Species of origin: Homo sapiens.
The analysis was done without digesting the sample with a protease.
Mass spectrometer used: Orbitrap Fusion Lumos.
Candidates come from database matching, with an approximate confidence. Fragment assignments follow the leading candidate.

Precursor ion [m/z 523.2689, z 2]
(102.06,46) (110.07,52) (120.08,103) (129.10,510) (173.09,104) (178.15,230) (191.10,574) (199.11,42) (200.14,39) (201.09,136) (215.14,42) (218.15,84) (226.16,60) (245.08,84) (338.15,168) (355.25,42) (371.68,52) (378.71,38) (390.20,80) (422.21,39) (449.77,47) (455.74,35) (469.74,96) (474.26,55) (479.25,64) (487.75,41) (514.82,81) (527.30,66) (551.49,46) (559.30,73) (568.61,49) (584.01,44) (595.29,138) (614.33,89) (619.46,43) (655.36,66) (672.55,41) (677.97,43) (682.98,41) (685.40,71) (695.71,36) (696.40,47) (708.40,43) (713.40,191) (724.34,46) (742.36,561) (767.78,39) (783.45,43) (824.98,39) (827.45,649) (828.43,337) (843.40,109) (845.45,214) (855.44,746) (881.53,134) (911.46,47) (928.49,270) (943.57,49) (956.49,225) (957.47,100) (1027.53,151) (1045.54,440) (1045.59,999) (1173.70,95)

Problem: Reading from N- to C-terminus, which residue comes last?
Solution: Alanine, written A.

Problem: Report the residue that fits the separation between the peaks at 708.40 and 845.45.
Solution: Gap: 137.05 | Match: histidine (H) | Residue mass: 137.06

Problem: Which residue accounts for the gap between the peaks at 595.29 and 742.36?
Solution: A gap of 147.07 fits phenylalanine (F), residue mass 147.07.

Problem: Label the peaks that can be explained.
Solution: 102.06 is E immonium, 110.07 is H immonium, 120.08 is F immonium, 173.09 is a2, 191.10 is y2, 201.09 is b2, 215.14 is int(IT), 338.15 is b3, 371.68 is b6^2, 469.74 is b8-18^2, 487.75 is y8^2, 595.29 is b5, 708.40 is y6, 724.34 is b6-18, 742.36 is b6, 827.45 is y7-18, 828.43 is y7-17, 845.45 is y7, 855.44 is b7, 928.49 is a8, 956.49 is b8, 957.47 is y8-17, 1045.54 is p

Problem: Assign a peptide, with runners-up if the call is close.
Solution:
* AEHKEFITA (confidence 0.99)

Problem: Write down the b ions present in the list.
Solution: b2, b3, b5, b6, b7 and b8.

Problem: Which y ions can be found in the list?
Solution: y2, y6, y7 and y8.

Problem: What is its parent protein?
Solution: RRP12-like protein (RRP12, Q5JTH9), residues 849 to 857.

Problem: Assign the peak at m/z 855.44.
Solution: m/z 855.44 = b7; the first 7 residues (AEHKEFI), charge 1+.